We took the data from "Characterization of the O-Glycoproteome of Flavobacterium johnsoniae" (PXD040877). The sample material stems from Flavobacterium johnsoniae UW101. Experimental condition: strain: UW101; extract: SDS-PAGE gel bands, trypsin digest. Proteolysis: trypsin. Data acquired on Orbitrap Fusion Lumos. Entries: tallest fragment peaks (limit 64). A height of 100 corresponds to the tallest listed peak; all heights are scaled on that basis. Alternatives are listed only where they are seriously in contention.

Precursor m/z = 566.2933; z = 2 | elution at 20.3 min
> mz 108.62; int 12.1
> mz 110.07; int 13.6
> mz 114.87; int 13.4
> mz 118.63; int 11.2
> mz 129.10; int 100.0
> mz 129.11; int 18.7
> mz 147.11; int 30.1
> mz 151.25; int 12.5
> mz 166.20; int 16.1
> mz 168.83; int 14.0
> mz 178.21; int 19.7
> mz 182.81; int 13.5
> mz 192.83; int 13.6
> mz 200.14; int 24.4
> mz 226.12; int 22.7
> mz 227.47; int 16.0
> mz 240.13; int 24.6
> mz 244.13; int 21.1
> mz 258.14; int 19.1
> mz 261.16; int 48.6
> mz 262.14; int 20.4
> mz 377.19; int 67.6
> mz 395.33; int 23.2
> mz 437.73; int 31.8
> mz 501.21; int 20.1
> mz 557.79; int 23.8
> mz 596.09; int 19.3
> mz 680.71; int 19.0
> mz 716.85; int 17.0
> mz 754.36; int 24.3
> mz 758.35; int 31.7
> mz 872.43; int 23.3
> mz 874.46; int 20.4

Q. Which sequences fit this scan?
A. KEHTDFLNK
Posterior probability: 0.98

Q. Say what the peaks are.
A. 110.07 H immonium, 129.10 y1-H2O, 147.11 y1, 240.13 b2-H2O, 244.13 y2-NH3, 258.14 b2, 261.16 y2, 377.19 b3-H2O, 437.73 y7^2, 501.21 internal HTDF, 758.35 b6

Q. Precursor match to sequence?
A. Computed m/z 566.2933, giving 0.0 ppm error.